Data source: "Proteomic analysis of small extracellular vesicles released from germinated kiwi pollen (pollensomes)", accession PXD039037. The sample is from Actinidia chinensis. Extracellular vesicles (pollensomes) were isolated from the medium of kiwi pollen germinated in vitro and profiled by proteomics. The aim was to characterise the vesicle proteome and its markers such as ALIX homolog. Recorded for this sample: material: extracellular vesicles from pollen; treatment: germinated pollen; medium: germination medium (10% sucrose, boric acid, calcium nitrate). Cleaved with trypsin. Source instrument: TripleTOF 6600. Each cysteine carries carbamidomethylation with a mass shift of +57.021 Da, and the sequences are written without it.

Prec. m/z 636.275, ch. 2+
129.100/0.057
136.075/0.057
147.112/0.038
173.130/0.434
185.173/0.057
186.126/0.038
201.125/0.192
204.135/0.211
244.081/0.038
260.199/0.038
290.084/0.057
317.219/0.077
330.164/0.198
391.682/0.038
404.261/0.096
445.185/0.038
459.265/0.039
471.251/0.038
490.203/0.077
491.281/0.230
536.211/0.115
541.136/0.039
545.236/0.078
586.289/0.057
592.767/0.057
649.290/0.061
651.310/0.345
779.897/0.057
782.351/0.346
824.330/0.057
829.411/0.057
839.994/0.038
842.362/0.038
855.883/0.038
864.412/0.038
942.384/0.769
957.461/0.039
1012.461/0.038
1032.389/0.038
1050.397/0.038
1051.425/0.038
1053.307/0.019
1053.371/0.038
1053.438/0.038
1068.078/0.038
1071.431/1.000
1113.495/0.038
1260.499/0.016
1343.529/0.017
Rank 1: SLECMCSSLGK
Confidence: 0.99
Runners-up: none in contention
Modified residues: only the fixed ones
Chemical formula: C49H86N14O19S3
Monoisotopic mass: 1270.5356 Da
Share of listed intensity explained: 74%
Annotated peaks: 147.112: y1, 173.130: a2, 186.126: y2-H2O, 201.125: b2, 204.135: y2, 317.219: y3, 330.164: b3, 391.682: y7²⁺, 490.203: b4, 491.281: y5, 536.211: y9²⁺, 592.767: y10²⁺, 651.310: y6, 782.351: y7, 942.384: y8, 1050.397: b9-H2O, 1071.431: y9